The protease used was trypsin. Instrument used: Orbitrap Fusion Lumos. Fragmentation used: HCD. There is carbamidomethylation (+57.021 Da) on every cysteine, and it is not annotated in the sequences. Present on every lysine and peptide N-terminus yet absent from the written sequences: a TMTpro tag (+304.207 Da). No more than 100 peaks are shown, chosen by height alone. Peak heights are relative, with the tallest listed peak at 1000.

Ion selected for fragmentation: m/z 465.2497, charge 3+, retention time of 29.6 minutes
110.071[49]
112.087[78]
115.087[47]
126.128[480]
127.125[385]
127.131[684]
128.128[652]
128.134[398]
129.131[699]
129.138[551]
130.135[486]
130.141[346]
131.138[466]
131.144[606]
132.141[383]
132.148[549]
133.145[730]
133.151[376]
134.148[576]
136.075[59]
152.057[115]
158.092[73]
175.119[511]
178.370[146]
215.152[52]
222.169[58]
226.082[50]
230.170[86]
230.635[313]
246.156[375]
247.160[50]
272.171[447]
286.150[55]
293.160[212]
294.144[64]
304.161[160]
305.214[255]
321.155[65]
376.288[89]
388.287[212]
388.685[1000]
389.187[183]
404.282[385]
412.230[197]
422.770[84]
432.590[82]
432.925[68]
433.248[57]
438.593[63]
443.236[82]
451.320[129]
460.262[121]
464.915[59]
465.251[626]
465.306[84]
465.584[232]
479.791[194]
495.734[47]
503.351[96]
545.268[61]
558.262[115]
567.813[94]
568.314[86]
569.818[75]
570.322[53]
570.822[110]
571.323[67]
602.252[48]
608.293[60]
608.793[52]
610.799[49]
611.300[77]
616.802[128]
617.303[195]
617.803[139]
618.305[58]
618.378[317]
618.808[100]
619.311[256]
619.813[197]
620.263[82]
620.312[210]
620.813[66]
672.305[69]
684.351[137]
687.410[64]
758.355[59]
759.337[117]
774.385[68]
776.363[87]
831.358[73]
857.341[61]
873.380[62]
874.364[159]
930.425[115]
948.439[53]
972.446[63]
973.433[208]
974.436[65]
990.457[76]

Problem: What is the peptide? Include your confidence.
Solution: VVDSNDRER, almost certain

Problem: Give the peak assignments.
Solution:
immonium R-NH3 112.087
tag reporter 126.128
tag reporter 127.125
tag reporter 127.131
tag reporter 128.128
tag reporter 128.134
tag reporter 129.131
tag reporter 129.138
tag reporter 130.135
tag reporter 130.141
tag reporter 131.138
tag reporter 131.144
tag reporter 132.141
tag reporter 132.148
tag reporter 133.145
tag reporter 133.151
tag reporter 134.148
y1-NH3 158.092
y1 175.119
y3^2 230.635
y2-H2O 286.150
y2 304.161
whole tag 305.214
a1 376.288
y6^2 388.685
y6^2 isotope 389.187
b1 404.282
y3-NH3 443.236
y3 460.262
precursor^3 465.251
precursor^3 isotope 465.584
y8^2 495.734
b2 503.351
y4-NH3 558.262
b3 618.378
y5-NH3 672.305
y6-H2O 758.355
y6-NH3 759.337
y6 776.363
y7-H2O 873.380
y7-NH3 874.364
y8-H2O 972.446
y8-NH3 973.433
y8-NH3 isotope 974.436
y8 990.457

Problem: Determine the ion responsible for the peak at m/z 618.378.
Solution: That's b3 at m/z 618.378, in other words the first 3 residues (VVD), charge 1+.